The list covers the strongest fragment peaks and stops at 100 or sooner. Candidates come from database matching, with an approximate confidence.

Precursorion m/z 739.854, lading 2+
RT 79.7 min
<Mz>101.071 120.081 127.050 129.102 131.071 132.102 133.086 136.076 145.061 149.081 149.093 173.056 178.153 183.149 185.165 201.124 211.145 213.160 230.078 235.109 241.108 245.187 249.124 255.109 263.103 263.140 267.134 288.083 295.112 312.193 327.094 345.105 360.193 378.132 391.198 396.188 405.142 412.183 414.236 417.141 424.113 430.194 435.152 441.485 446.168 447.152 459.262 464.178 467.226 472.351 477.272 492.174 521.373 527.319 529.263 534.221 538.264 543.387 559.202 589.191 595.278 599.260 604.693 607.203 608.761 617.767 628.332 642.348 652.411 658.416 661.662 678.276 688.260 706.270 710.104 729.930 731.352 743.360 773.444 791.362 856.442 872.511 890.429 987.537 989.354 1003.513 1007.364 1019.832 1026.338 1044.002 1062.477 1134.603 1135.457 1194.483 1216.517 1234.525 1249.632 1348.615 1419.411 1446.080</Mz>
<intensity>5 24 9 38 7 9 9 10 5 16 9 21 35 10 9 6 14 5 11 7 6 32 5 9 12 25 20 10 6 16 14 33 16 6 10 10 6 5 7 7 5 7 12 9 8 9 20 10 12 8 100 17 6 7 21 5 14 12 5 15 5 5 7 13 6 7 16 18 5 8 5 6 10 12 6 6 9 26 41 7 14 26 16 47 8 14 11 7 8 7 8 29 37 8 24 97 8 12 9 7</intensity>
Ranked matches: {"GDGDFDVDDAKVLL": "99%"}
Formula: C64H99N15O25; Monoisotopic mass: 1477.6937 Da; Backbone bonds with an ion: 12 of 13; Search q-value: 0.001; Source protein: Aspartyl/asparaginyl beta-hydroxylase (ASPH, Q12797); Location: 94-107
Assignments: 120.08 [imm(F)], 132.10 [y1], 145.06 [a2], 173.06 [b2], 185.17 [internal-VL-CO], 213.16 [internal-VL], 230.08 [b3], 235.11 [internal-DF-CO], 245.19 [y2], 263.10 [internal-DF], 288.08 [internal-DGD], 327.09 [b4-H2O], 345.11 [b4], 378.13 [internal-DFD], 414.24 [internal-DAKV], 430.19 [internal-DDAK], 435.15 [internal-DGDF], 464.18 [a5], 472.35 [y4], 492.17 [b5], 543.39 [y5], 589.19 [b6-H2O], 607.20 [b6], 608.76 [b12-H2O++], 617.77 [b12++], 658.42 [y6], 678.28 [a7], 688.26 [b7-H2O], 706.27 [b7], 773.44 [y7], 872.51 [y8], 987.54 [y9], 989.35 [b10-H2O], 1007.36 [b10], 1134.60 [y10], 1135.46 [b11], 1216.52 [b12-H2O], 1234.53 [b12], 1249.63 [y11]

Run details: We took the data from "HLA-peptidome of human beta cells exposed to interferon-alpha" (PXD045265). In terms of species, the sample is from Homo sapiens. Immunopeptidomics of the human ECN90 beta-cell line, resting or exposed to interferon-alpha, to see how the cytokine changes the HLA class I peptide repertoire. Only interferon-alpha-treated runs are present in this subset, with biological replicates split into odd and even HPLC fractions. HLA-I immunoprecipitation with W6/32 antibody, peptides eluted in 10% acetic acid, fractionated by RP-HPLC (odd/even pools), analysed on Ultimate 3000 RSLCnano with Fusion Lumos, C18 column, DDA, label-free. Recorded for this sample: strain: ECN90 beta-cell line; material: pancreatic beta cells; treatment: interferon-alpha; fraction: odd HPLC fractions pool. Protease treatment was omitted before the peptides were measured.